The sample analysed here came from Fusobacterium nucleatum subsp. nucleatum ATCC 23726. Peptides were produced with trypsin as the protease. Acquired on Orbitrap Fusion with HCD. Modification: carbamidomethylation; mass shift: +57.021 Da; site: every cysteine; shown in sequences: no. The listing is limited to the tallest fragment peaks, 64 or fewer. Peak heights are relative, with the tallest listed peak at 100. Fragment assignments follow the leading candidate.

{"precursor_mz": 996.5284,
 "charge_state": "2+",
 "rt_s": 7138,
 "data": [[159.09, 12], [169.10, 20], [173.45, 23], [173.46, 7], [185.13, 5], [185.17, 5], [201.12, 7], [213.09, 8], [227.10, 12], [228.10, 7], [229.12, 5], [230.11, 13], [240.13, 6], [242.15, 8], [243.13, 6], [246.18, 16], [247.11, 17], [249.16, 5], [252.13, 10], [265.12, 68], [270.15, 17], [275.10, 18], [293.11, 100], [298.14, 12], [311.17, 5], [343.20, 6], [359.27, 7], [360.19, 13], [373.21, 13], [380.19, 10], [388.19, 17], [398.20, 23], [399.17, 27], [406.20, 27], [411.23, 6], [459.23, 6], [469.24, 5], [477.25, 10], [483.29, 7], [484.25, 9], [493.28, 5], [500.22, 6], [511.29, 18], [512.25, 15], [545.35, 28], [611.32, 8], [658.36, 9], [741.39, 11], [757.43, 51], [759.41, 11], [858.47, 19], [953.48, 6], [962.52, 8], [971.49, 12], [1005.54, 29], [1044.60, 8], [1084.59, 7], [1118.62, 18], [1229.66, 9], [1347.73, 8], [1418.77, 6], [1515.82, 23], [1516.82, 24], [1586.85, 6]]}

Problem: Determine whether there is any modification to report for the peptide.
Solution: No modifications to list.

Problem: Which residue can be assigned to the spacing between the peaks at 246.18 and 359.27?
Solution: Gap of 113.09 observed, consistent with residue mass 113.08 for leucine or isoleucine (L/I).

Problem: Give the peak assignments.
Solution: 159.09 = W immonium; 169.10 = internal-AP; 185.13 = internal-IA; 213.09 = internal-PD; 230.11 = internal-TQ; 240.13 = internal-APA; 242.15 = internal-QL; 246.18 = y2+; 252.13 = internal-PAT-H2O; 265.12 = a2+; 270.15 = internal-PAT; 275.10 = b2-H2O+; 293.11 = b2+; 343.20 = internal-TQL; 359.27 = y3+; 388.19 = b3-H2O+; 398.20 = internal-PATQ; 399.17 = internal-PDW; 406.20 = b3+; 459.23 = b4-H2O+; 500.22 = internal-TPDW; 511.29 = internal-PATQL; 512.25 = internal-PDWI; 545.35 = y4+; 611.32 = internal-PDWIV; 658.36 = internal-PATQLF; 757.43 = y6+; 858.47 = y7+; 1005.54 = y8+; 1118.62 = y9+; 1229.66 = y10-NH3+; 1347.73 = y11+; 1418.77 = y12+; 1515.82 = y13+; 1516.82 = y13+ iso1; 1586.85 = y14+

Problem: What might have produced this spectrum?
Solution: {"EYIAPATQLFTPDWIVK": "very strong"}

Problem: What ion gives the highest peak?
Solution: The ion observed at m/z 293.11 is b2+. It represents the first 2 residues (EY), charge 1+.

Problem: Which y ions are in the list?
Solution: y2, y3, y4, y6, y7, y8, y9, y11, y12, y13 and y14.